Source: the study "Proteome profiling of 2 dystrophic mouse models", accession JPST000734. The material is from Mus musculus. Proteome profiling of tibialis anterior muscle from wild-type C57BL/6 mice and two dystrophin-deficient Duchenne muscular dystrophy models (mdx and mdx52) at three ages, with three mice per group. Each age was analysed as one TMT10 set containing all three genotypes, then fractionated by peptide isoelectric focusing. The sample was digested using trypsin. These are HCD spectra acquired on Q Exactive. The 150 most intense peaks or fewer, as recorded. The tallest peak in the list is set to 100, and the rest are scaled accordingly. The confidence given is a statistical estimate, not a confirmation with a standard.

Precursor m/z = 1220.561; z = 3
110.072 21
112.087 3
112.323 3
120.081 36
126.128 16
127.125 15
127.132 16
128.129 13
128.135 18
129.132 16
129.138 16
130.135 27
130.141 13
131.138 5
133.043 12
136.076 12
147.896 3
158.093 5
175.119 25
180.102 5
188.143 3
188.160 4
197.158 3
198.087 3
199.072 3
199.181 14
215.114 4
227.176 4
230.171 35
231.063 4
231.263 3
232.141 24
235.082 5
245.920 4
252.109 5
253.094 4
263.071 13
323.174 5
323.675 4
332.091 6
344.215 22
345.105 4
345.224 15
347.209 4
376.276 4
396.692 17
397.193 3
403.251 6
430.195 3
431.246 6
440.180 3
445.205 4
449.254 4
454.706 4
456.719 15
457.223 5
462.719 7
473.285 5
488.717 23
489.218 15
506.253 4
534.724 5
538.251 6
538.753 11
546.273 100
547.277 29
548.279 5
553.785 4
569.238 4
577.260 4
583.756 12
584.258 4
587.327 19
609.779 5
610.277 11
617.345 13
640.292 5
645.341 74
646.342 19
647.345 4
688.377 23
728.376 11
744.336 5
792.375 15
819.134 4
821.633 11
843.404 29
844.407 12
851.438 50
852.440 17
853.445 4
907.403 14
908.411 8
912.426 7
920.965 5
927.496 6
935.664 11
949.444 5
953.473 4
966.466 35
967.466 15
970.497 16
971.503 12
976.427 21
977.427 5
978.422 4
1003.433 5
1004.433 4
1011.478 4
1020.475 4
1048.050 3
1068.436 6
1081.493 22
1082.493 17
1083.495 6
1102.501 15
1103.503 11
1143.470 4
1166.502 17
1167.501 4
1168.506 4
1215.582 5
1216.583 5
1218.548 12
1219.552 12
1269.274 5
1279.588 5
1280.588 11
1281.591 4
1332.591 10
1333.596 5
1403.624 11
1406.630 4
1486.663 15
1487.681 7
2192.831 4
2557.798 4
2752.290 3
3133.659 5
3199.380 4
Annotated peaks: b3 = 546.273 | b4 = 645.341 | y7 = 851.438 | F immonium = 120.081 | whole tag = 230.171 | y8 = 966.466 | b6-64 = 843.404 | b3 iso1 = 547.277 | reporter = 130.135 | y1 = 175.119 | y2 = 232.141 | y6 = 688.377 | b1 = 344.215 | y9 = 1081.493 | H immonium = 110.072 | b4 iso1 = 646.342 | y5 = 587.327 | reporter = 128.135 | y9 iso1 = 1082.493 | y7 iso1 = 852.440 | b8 = 1166.502 | reporter = 129.138 | reporter = 126.128 | reporter = 129.132 | reporter = 127.132 | b24(2+) = 1486.663 | y8 iso1 = 967.466 | b5 = 792.375 | y3 = 345.224 | reporter = 127.125 | b8-64 = 1102.501 | b6 = 907.403 | IL-28 internal = 199.181 | a4 = 617.345 | reporter = 128.129 | reporter = 130.141 | M(ox)D internal = 263.071 | y10 = 1218.548 | y10 iso1 = 1219.552 | Y immonium = 136.076 | C(cam) immonium = 133.043 | b6-64 iso1 = 844.407 | b5-64 = 728.376 | b8-64 iso1 = 1103.503 | y12 = 1403.624 | y11 = 1332.591 | b6 iso1 = 908.411 | b2 = 431.246 | a2 = 403.251 | y9 iso2 = 1083.495 | y10(2+) = 609.779 | reporter = 131.138 | y8-17 = 949.444 | b7-64 = 1003.433 | b9 = 1279.588 | NH internal = 252.109 | y1-17 = 158.093 | b9-64 iso1 = 1216.583 | y11 iso1 = 1333.596 | b9-64 = 1215.582 | y4 = 473.285 | b3 iso2 = 548.279 | IL internal = 227.176 | y2-17 = 215.114 | b4 iso2 = 647.345 | b8 iso1 = 1167.501 | b8 iso2 = 1168.506 | HD internal = 253.094 | b7-64 iso1 = 1004.433 | DDGG internal = 345.105 | DD internal = 231.063 | y7 iso2 = 853.445 | R-17 immonium = 112.087
Top hit: (tmt)-NSDVM(ox)DC(cam)VILDDGGFLLM(ox)ANHDDYTNQIGR, 99%
Modifications: a TMT 6/10/11-plex tag on the N-terminus, oxidation on M5, carbamidomethylation on C7 and oxidation on M18
Formula: C150[13C]4H240N41[15N]O55S3
Calculated monoisotopic mass: 3658.6541 Da
Backbone bonds with an ion: 20 of 29
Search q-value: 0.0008
Source protein: Voltage-dependent calcium channel subunit alpha-2/delta-1 (Cacna2d1, O08532)
Protein positions: 844-873
Protein's organism: Mus musculus
Observed mass: 3658.661 Da